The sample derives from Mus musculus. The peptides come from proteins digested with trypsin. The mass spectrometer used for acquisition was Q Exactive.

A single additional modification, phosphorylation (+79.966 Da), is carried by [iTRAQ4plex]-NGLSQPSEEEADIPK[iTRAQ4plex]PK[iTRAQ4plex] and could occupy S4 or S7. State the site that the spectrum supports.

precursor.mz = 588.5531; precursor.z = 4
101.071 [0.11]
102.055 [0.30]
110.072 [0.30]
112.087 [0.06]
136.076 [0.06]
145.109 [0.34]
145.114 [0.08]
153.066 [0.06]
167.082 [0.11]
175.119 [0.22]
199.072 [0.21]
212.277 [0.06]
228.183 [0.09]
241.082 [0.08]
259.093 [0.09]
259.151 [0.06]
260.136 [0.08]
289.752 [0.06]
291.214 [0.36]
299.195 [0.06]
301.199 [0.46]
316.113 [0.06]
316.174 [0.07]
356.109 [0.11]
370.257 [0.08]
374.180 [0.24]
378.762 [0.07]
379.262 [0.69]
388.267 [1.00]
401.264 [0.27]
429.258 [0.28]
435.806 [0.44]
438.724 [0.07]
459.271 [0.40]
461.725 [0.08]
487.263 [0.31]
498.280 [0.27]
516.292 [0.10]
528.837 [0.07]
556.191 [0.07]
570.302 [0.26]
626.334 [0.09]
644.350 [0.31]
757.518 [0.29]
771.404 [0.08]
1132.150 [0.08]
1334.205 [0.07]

S7 accounts for b4 at 516.292 and b5 at 644.350, which S4 cannot do. The modified residue is S7: [iTRAQ4plex]-NGLSQPS[Phospho]EEEADIPK[iTRAQ4plex]PK[iTRAQ4plex].

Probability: 0.98
Fragment matches: imm Q (101.071), imm E (102.055), intact tag (145.109), int. EE-H2O (241.082), int. EE (259.093), b1 (259.151), y1 (291.214), int. EAD (316.113), b2 (316.174), y2-H2O (370.257), y4++ (379.262), y2 (388.267), a3 (401.264), b3 (429.258), y5++ (435.806), b4-H2O (498.280), b4 (516.292), y7++ (528.837), b5-H2O (626.334), b5 (644.350), y4 (757.518)